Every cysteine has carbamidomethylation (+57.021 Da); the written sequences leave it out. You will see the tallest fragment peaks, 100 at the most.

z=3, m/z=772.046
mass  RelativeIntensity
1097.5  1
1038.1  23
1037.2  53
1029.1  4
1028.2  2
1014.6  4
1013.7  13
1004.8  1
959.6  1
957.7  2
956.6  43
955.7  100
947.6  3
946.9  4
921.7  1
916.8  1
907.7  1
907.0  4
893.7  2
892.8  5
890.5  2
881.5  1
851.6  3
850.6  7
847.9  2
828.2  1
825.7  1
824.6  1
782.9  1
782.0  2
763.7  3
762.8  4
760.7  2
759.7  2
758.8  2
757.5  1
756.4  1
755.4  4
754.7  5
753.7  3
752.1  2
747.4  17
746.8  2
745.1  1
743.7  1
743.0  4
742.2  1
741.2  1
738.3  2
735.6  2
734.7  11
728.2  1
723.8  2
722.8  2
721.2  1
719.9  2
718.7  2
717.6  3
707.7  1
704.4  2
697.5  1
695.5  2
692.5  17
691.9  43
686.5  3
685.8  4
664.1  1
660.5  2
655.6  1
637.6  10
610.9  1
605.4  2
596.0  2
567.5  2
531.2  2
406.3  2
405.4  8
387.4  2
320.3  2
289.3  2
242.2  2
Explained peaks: 289.3 -> y2 +NR, 531.2 -> y4 +IE, 717.6 -> y11²⁺, 850.6 -> y13²⁺ +HE, 907.0 -> y14²⁺ +L, 955.7 -> y15²⁺ +P, 637.6 -> y15³⁺, 1037.2 -> y16²⁺ +Y, 691.9 -> y16³⁺, 734.7 -> y17³⁺ +K, 405.4 -> b3 +LKY, 1013.7 -> b16²⁺, 406.3 -> b3+i
Call: LKYPLHENERENMEIENR 0.99
PTMs: none; Formula: C98H156N30O33S; Calculated mass: 2313.1172 Da; Bond coverage: 8 of 17; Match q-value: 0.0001; Neutral mass: 2313.116 Da; Residues whose order the peaks leave open: H6-E7, N8-E14, I15-E16, N17-R18

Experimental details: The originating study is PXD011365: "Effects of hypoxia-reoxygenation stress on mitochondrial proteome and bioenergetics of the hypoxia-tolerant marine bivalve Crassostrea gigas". Species: Magallana gigas. Experimental condition: material: gill mitochondria; extract: phosphoprotein-enriched mitochondrial proteins. The digest was prepared with trypsin. Fragment tolerance: 0.5 m/z.